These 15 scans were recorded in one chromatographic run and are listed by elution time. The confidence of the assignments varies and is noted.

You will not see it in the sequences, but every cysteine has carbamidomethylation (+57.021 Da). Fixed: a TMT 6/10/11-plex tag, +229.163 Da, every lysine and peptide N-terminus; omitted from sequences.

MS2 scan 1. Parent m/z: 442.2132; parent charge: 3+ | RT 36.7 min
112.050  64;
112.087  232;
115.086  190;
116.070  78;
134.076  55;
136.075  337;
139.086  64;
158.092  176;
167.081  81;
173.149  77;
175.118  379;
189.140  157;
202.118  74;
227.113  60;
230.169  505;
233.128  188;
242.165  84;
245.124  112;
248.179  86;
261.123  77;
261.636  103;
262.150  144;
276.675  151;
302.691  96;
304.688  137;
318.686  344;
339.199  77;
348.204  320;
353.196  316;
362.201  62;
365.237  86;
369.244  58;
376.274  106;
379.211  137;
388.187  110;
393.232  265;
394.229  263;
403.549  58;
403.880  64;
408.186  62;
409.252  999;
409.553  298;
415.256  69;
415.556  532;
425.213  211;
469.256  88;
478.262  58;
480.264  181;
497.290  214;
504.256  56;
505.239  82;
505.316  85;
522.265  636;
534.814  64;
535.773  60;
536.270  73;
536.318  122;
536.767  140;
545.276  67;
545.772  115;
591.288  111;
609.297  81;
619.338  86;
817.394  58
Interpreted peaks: 112.087 imm R-NH3 | 136.075 imm Y | 158.092 y1-NH3 | 175.118 y1 | 230.169 whole tag | 245.124 y2-NH3 | 261.636 y4 2+ | 262.150 y2 | 318.686 b3 2+ | 353.196 b4-H3PO4 2+ | 365.237 a1 | 393.232 b1 | 408.186 y3-NH3 | 409.553 parent-H3PO4 3+ | 425.213 y3 | 480.264 b2 | 504.256 y4-H2O | 505.239 y4-NH3 | 522.265 y4 | 591.288 y5-H3PO4 | 619.338 b3-NH3
Putative IDs:
- YSRS[Phospho]PYSR, probability 99%

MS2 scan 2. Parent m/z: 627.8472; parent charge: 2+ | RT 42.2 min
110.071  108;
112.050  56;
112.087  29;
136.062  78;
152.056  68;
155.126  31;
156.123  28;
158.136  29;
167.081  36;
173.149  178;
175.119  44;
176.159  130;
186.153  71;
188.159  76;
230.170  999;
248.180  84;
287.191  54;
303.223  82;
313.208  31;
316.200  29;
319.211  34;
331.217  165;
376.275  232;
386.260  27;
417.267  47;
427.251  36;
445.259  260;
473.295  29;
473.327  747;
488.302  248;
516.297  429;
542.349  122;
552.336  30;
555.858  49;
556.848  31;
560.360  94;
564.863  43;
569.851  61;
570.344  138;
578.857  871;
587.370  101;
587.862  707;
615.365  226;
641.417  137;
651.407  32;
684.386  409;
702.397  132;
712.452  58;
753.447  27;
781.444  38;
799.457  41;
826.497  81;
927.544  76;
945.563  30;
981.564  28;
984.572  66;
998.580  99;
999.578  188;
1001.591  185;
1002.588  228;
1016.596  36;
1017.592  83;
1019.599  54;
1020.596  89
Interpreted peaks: 230.170 whole tag | 303.223 a1 | 331.217 b1 | 376.275 y1 | 417.267 a2 | 427.251 b2-H2O | 445.259 b2 | 473.327 y2 | 488.302 a3 | 516.297 b3 | 542.349 y3-H3PO4 | 578.857 parent-H3PO4 2+ | 587.370 a4 | 615.365 b4 | 641.417 y4-H3PO4 | 684.386 b5-H3PO4 | 712.452 y5-H3PO4 | 781.444 b6-H3PO4 | 826.497 y6-H3PO4
Putative IDs:
- TNAVS[Phospho]PK, probability 99%

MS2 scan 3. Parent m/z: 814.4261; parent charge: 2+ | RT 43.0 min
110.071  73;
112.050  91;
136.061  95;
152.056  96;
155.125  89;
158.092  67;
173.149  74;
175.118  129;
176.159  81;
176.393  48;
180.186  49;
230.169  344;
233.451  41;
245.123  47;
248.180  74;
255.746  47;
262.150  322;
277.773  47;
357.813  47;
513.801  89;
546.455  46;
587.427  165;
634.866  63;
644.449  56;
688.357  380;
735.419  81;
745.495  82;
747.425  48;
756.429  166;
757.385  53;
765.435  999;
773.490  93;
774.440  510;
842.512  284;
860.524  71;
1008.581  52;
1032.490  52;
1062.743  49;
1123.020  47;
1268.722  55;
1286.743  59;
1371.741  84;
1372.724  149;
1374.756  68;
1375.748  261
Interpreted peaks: 158.092 y1-NH3 | 175.118 y1 | 230.169 whole tag | 245.123 y2-NH3 | 262.150 y2 | 513.801 b6-H3PO4 2+ | 587.427 b1 | 634.866 b8-H3PO4 2+ | 644.449 b2 | 688.357 y6 | 745.495 a3 | 757.385 y7-H3PO4 | 765.435 parent-H3PO4 2+ | 773.490 b3 | 842.512 b4-H3PO4 | 1268.722 b8-H3PO4
Putative IDs:
- KGES[Phospho]PSLESR, probability 95%

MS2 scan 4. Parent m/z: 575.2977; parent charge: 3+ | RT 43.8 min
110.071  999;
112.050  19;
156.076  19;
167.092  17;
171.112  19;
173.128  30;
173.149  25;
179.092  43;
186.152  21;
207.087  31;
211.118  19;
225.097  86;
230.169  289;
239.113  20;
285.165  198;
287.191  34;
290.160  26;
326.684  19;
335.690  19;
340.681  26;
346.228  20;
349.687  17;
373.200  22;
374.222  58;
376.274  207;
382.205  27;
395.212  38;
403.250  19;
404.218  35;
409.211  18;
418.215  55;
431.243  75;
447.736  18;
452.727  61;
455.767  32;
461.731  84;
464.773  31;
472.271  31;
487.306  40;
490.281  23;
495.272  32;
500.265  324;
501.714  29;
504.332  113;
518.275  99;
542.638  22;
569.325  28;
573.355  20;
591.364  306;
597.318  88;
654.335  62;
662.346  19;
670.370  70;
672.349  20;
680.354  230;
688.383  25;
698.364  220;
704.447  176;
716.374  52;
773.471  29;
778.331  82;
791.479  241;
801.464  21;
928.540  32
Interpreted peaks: 110.071 imm H | 207.087 HS-H2O internal | 211.118 TH-CO internal | 225.097 HS internal | 230.169 whole tag | 239.113 TH internal | 287.191 b1 | 346.228 a2 | 374.222 b2 | 376.274 y1 | 403.250 a3 | 418.215 b7-H3PO4 2+ | 431.243 b3 | 455.767 y6-H2O 2+ | 461.731 b8-H3PO4 2+ | 464.773 y6 2+ | 487.306 y2-NH3 | 500.265 b4-H3PO4 | 501.714 b8-H2O 2+ | 504.332 y2 | 518.275 b9-H3PO4 2+ | 542.638 parent-H3PO4 3+ | 573.355 y3-H2O | 591.364 y3 | 597.318 b5-H3PO4 | 698.364 b6-H3PO4 | 704.447 y4 | 773.471 y5-H2O | 778.331 b6-H2O | 791.479 y5 | 928.540 y6
Putative IDs:
- GSGS[Phospho]PTHSLSQK, probability 98%

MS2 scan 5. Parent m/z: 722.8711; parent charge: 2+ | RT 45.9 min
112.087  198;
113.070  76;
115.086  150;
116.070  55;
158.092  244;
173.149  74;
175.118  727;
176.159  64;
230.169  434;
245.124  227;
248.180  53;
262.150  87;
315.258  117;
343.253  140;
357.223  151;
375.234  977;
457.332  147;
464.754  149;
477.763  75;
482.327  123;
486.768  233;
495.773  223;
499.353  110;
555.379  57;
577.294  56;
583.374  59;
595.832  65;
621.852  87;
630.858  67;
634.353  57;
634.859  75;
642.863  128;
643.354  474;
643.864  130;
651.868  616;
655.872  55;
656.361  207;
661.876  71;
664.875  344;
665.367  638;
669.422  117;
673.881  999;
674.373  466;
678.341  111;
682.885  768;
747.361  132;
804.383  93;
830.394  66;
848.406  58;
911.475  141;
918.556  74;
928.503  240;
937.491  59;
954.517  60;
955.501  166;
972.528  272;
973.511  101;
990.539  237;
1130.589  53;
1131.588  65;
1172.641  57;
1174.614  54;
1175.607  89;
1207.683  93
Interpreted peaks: 112.087 imm R-NH3 | 158.092 y1-NH3 | 175.118 y1 | 230.169 whole tag | 245.124 y2-NH3 | 262.150 y2 | 315.258 a1 | 343.253 b1 | 357.223 y3-H2O | 375.234 y3 | 482.327 b2-NH3 | 486.768 b7-H3PO4 2+ | 499.353 b2 | 577.294 y5 | 583.374 b3-NH3 | 669.422 b4-H3PO4 | 673.881 parent-H3PO4 2+ | 678.341 y6 | 747.361 y7-H3PO4 | 848.406 y8-H3PO4 | 972.528 b7-H3PO4 | 1172.641 b9-H3PO4
Putative IDs:
- LRTS[Phospho]TSDLSR, probability 90%

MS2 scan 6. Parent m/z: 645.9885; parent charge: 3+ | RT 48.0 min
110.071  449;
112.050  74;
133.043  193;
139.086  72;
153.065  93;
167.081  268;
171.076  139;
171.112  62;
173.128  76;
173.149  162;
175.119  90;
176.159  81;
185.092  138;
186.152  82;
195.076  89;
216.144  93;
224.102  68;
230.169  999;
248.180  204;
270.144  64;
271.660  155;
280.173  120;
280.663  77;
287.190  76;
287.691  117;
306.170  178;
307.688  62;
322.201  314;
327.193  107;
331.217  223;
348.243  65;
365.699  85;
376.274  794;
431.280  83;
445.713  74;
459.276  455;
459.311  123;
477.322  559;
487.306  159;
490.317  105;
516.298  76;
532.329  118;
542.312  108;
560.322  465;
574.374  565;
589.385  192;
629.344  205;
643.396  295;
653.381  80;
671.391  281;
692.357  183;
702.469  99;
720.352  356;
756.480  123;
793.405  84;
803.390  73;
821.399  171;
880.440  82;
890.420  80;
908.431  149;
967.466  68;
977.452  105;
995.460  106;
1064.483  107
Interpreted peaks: 133.043 imm C(cam) | 230.169 whole tag | 287.691 y3 2+ | 322.201 y4-H3PO4 2+ | 331.217 b1 | 376.274 y1 | 431.280 a2 | 459.276 b2 | 459.311 y2-H2O | 477.322 y2 | 532.329 a3 | 542.312 b3-H2O | 560.322 b3 | 574.374 y3 | 643.396 y4-H3PO4 | 692.357 a4 | 720.352 b4 | 756.480 y5-H3PO4 | 793.405 a5 | 803.390 b5-H2O | 821.399 b5 | 880.440 a6 | 890.420 b6-H2O | 908.431 b6 | 967.466 a7 | 977.452 b7-H2O | 995.460 b7 | 1064.483 b8-H2O
Putative IDs:
- TQTCTSSSLS[Phospho]PTK, probability 99%

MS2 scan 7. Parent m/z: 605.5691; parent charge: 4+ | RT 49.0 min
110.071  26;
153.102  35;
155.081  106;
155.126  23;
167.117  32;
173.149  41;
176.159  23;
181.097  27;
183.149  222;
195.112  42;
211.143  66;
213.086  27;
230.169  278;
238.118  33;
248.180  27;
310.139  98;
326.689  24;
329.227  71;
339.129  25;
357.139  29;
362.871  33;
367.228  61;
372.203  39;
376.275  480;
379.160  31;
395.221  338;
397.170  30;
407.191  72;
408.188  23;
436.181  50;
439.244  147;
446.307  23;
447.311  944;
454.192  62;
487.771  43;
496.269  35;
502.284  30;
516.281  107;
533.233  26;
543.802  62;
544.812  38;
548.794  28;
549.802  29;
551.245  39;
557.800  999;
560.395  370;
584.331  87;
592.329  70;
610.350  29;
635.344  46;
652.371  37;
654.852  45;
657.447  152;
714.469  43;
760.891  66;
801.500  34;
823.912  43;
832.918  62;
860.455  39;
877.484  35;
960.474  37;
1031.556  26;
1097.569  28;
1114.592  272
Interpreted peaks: 110.071 imm H | 155.081 GP internal | 167.117 PP-CO internal | 183.149 PL-CO internal | 195.112 PP internal | 211.143 PL internal | 213.086 PD internal | 230.169 whole tag | 310.139 PPD internal | 326.689 b3 2+ | 329.227 y4 2+ | 357.139 PDSG internal | 367.228 b1 | 376.275 y1 | 397.170 PPDS internal | 407.191 PPPD internal | 439.244 b6 2+ | 447.311 y2 | 454.192 PPDSG internal | 487.771 b7 2+ | 496.269 b2 | 516.281 b8 2+ | 551.245 PPPDSG internal | 557.800 b9-H3PO4 2+ | 560.395 y3 | 635.344 b3-NH3 | 652.371 b3 | 654.852 b11-H3PO4 2+ | 657.447 y4 | 714.469 y5 | 760.891 b13-H3PO4 2+ | 801.500 y6 | 832.918 b15-H3PO4 2+ | 860.455 b6-NH3 | 877.484 b6 | 1031.556 b8 | 1114.592 b9-H3PO4
Putative IDs:
- HERPAGPGT[Phospho]PPPDSGPLAK, probability 99%

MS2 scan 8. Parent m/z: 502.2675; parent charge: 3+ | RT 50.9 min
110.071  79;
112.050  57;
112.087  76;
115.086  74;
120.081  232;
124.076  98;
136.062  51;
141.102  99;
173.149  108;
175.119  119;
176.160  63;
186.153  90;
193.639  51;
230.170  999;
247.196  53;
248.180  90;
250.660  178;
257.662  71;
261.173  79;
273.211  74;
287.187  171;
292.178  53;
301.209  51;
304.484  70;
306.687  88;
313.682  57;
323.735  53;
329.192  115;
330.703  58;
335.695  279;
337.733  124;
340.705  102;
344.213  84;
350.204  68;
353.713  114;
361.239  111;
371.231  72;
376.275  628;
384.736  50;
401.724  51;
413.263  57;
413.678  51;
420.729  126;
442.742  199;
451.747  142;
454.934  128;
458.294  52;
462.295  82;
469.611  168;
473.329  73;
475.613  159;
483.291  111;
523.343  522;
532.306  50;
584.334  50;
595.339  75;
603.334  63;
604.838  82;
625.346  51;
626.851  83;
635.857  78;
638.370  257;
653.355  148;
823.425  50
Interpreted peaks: 112.087 imm R-NH3 | 120.081 imm F | 230.170 whole tag | 250.660 b2 2+ | 292.178 b3-H2O 2+ | 335.695 b4-H3PO4 2+ | 344.213 b1 | 376.275 y1 | 442.742 b6-H3PO4 2+ | 469.611 parent-H3PO4 3+ | 483.291 b2-NH3 | 523.343 y2 | 532.306 y7-H3PO4 2+ | 584.334 b3-NH3 | 638.370 y3
Putative IDs:
- NRTS[Phospho]VDFK, probability 65%
- NRT[Phospho]SVDFK, probability 30%

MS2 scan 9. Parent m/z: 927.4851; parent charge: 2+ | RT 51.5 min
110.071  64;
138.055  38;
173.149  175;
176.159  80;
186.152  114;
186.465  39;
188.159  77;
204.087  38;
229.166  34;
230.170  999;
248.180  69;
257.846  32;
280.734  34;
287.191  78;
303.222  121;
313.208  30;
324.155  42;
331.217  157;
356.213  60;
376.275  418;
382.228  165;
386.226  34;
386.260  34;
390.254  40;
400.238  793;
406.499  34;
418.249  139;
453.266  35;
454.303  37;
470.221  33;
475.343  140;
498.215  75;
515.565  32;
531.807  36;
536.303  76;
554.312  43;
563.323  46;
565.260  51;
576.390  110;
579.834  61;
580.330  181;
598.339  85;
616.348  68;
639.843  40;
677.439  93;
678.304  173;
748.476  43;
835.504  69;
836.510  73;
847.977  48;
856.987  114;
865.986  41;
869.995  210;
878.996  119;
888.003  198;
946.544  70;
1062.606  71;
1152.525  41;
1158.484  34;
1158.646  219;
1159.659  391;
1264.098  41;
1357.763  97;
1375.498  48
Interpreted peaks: 230.170 whole tag | 303.222 a1 | 324.155 PPE internal | 331.217 b1 | 376.275 y1 | 400.238 b2-H3PO4 | 470.221 a2 | 475.343 y2 | 498.215 b2 | 576.390 y3 | 579.834 y9 2+ | 598.339 b4-H3PO4 | 677.439 y4 | 678.304 b4-H2O | 748.476 y5 | 835.504 y6 | 836.510 y6 isotope | 946.544 y7-H2O | 1158.646 y9
Putative IDs:
- TS[Phospho]PTPPESATTVK, probability 90%
- TSPT[Phospho]PPESATTVK, probability 10%

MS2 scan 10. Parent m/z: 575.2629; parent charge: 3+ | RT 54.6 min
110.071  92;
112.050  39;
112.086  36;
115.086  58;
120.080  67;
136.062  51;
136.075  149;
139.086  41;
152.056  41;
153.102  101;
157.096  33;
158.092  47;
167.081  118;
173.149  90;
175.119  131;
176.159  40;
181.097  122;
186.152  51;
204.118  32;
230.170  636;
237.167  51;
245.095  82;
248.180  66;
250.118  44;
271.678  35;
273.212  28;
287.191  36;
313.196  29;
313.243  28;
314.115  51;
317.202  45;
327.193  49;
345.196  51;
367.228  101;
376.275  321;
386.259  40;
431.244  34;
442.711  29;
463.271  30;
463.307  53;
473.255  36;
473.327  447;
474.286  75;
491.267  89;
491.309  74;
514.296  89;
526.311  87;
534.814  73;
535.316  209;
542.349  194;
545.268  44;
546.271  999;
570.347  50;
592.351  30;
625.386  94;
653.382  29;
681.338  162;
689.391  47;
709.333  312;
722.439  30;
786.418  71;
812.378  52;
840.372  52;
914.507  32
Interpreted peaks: 136.075 imm Y | 230.170 whole tag | 237.167 y2 2+ | 245.095 PM[Oxidation] internal | 271.678 y3-H3PO4 2+ | 287.191 b1 | 345.196 y4-H3PO4 2+ | 376.275 y1 | 431.244 b3 | 442.711 y5 2+ | 473.327 y2 | 542.349 y3-H3PO4 | 546.271 b4 | 681.338 a5 | 709.333 b5 | 812.378 a6 | 840.372 b6
Putative IDs:
- GSGDYMPM[Oxidation]S[Phospho]PK, probability 90%

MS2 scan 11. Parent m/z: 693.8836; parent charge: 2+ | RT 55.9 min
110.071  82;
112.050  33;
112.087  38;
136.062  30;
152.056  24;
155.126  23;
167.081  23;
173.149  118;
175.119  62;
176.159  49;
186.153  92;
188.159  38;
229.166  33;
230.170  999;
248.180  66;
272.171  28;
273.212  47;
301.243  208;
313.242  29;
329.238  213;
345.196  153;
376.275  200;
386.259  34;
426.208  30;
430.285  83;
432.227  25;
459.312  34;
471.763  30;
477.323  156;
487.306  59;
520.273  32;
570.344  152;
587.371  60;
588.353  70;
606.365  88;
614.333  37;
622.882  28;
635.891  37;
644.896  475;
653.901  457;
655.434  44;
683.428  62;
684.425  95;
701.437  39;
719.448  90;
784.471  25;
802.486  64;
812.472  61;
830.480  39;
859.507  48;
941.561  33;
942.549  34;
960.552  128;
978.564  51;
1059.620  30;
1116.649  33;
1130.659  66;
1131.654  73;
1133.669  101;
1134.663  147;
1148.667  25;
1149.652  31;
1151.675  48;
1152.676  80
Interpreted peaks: 230.170 whole tag | 301.243 a1 | 329.238 b1 | 376.275 y1 | 430.285 b2 | 459.312 a3 | 477.323 y2 | 487.306 b3 | 570.344 b4-H3PO4 | 588.353 y3-H2O | 606.365 y3 | 644.896 parent-H3PO4 2+ | 683.428 b5-H3PO4 | 701.437 y4-H2O | 719.448 y4 | 802.486 y5-H3PO4 | 812.472 b6-H3PO4 | 859.507 y6-H3PO4 | 960.552 y7-H3PO4
Putative IDs:
- VTGT[Phospho]LETK, probability 99%

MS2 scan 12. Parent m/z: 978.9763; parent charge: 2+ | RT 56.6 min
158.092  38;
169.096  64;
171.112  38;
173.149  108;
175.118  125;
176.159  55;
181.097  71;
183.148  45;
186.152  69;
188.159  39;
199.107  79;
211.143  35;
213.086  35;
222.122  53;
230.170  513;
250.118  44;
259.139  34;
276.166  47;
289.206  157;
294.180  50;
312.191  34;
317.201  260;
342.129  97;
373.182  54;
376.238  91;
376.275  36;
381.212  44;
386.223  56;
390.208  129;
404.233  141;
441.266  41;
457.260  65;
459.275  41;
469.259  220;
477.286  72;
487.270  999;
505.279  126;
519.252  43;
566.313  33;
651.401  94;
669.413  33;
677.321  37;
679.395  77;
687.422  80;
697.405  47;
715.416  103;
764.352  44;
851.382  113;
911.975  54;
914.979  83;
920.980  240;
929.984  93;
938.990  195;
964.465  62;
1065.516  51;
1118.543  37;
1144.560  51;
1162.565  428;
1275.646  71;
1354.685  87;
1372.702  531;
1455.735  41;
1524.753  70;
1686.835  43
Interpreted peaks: 158.092 y1-NH3 | 171.112 PT-CO internal | 175.118 y1 | 181.097 PT-H2O internal | 183.148 PL-CO internal | 199.107 PT internal | 211.143 PL internal | 230.170 whole tag | 259.139 y2-NH3 | 276.166 y2 | 289.206 a1 | 294.180 LPT-H2O internal | 312.191 LPT internal | 317.201 b1 | 373.182 y3-NH3 | 376.238 a2 | 386.223 b2-H2O | 390.208 y3 | 404.233 b2 | 487.270 b3-H3PO4 | 519.252 y4 | 677.321 y6 | 697.405 b5-H3PO4 | 764.352 y7 | 851.382 y8 | 929.984 parent-H3PO4 2+ | 964.465 y9 | 1065.516 y10 | 1144.560 y11-H2O | 1162.565 y11 | 1275.646 y12 | 1354.685 y13-H2O | 1372.702 y13 | 1455.735 y14-H3PO4
Putative IDs:
- SST[Phospho]PLPTISSSAENTR, probability 99%

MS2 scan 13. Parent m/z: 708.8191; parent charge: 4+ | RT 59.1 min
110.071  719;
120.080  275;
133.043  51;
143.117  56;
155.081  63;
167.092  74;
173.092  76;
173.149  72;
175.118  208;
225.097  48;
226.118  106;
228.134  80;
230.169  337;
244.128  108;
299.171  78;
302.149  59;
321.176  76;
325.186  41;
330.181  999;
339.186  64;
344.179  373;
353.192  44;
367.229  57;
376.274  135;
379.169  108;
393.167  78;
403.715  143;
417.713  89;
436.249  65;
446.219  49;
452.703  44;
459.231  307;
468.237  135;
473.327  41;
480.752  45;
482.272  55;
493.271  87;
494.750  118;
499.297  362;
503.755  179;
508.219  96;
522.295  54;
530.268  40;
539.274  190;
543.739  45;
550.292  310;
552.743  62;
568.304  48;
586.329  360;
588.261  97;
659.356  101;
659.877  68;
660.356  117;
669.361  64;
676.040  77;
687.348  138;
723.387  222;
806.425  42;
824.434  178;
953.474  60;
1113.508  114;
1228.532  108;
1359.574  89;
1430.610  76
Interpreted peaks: 110.071 imm H | 120.080 imm F | 133.043 imm C(cam) | 155.081 TA-H2O internal | 173.092 TA internal | 175.118 y1 | 225.097 HS internal | 226.118 PQ internal | 228.134 VQ internal | 230.169 whole tag | 244.128 TAA internal | 299.171 AVQ internal | 325.186 PQV internal | 344.179 b5-H3PO4 2+ | 353.192 y6-H2O 2+ | 367.229 b1 | 393.167 b5 2+ | 403.715 y7-H2O 2+ | 417.713 b6-H3PO4 2+ | 436.249 b2-H3PO4 | 468.237 b7-H3PO4 2+ | 482.272 y4-NH3 | 493.271 b3-H3PO4 | 499.297 y4 | 503.755 b8-H3PO4 2+ | 508.219 b7-H2O 2+ | 539.274 b9-H3PO4 2+ | 543.739 b8-H2O 2+ | 550.292 b4-H3PO4 | 552.743 b8 2+ | 586.329 y5 | 588.261 b9 2+ | 687.348 b5-H3PO4 | 723.387 y6 | 806.425 y7-H2O | 824.434 y7 | 953.474 y8 | 1113.508 y9 | 1228.532 y10 | 1359.574 y11 | 1430.610 y12
Putative IDs:
- HS[Phospho]GGHFTAAVQAMDCETHSPQVR, probability 99%

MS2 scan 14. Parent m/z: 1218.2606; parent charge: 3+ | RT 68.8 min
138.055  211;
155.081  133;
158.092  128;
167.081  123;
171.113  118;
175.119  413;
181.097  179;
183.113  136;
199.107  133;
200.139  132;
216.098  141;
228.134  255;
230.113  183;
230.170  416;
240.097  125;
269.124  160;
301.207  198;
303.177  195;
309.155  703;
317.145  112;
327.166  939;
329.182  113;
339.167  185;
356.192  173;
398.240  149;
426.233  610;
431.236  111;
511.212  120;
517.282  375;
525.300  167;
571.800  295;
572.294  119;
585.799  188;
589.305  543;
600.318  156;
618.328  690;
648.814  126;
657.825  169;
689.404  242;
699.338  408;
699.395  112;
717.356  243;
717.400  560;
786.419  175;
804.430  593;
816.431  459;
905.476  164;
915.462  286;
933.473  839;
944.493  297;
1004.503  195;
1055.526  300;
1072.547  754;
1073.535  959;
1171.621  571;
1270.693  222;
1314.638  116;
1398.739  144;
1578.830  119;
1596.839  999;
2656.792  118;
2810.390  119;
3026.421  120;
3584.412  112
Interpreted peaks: 155.081 PG internal | 158.092 y1-NH3 | 171.113 PT-CO internal | 175.119 y1 | 181.097 PT-H2O internal | 199.107 PT internal | 200.139 QV-CO internal | 216.098 SQ internal | 228.134 QV internal | 230.113 QT internal | 230.170 whole tag | 301.207 b1 | 303.177 y2 | 309.155 PTQ-H2O internal | 317.145 SQT internal | 327.166 PTQ internal | 329.182 TQV internal | 356.192 VQQ internal | 426.233 VPTQ internal | 431.236 y3 | 517.282 b3 | 525.300 PTQVV internal | 589.305 y5 | 600.318 b4-H2O | 618.328 b4 | 689.404 a5 | 699.395 b5-H2O | 717.356 y6 | 717.400 b5 | 786.419 b6-H2O | 804.430 b6 | 816.431 y7 | 905.476 a7 | 915.462 b7-H2O | 933.473 b7 | 944.493 y8 | 1004.503 b8 | 1055.526 y9-NH3 | 1072.547 y9 | 1073.535 b9-H3PO4 | 1171.621 y10 | 1270.693 y11 | 1314.638 b12-H3PO4 | 1398.739 y12 | 1578.830 y14-H2O | 1596.839 y14
Putative IDs:
- ASETVSEAS[Phospho]PGSTASQTGVPTQVVQQVQGTQQR, probability 98%

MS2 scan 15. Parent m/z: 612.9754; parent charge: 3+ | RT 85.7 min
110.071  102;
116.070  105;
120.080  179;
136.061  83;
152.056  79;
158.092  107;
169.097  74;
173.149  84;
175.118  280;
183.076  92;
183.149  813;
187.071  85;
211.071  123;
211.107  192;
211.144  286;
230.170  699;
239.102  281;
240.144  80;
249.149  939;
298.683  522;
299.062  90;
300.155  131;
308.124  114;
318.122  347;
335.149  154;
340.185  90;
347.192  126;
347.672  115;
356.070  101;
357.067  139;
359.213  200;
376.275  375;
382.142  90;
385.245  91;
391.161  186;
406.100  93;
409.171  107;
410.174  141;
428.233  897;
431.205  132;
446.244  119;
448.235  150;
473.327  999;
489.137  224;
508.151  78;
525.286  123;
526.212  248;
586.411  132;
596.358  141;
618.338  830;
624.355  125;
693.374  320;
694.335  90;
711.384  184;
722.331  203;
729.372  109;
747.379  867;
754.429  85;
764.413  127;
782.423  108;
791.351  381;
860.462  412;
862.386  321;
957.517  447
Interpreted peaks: 158.092 y1-NH3 | 169.097 AP internal | 175.118 y1 | 183.149 PL-CO internal | 187.071 EG internal | 211.144 PL internal | 230.170 whole tag | 300.155 LEG internal | 318.122 y2-NH3 | 335.149 y2 | 340.185 PLE internal | 359.213 b1 | 428.233 b2-H3PO4 | 431.205 y3-NH3 | 448.235 y3 | 525.286 b3-H3PO4 | 526.212 b2 | 618.338 y5 | 624.355 b4-H3PO4 | 694.335 a4 | 711.384 b5-H3PO4 | 722.331 b4 | 729.372 y6-H2O | 747.379 y6 | 782.423 b6-H3PO4 | 791.351 b5-H2O | 860.462 y7 | 862.386 b6-H2O | 957.517 y8
Putative IDs:
- ES[Phospho]PVSAPLEGLICR, probability 99%

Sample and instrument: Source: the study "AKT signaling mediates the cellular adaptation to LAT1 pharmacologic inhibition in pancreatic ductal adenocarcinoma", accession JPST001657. In terms of species, the sample is from Homo sapiens. Cell lysates digested, labelled with tandem mass tags, phosphopeptides enriched by immobilized metal affinity chromatography (stepwise elution fractions); LC-MS/MS on a Q Exactive with MS2-based TMT quantitation. Proteolysis was carried out with trypsin. Measured on Q Exactive.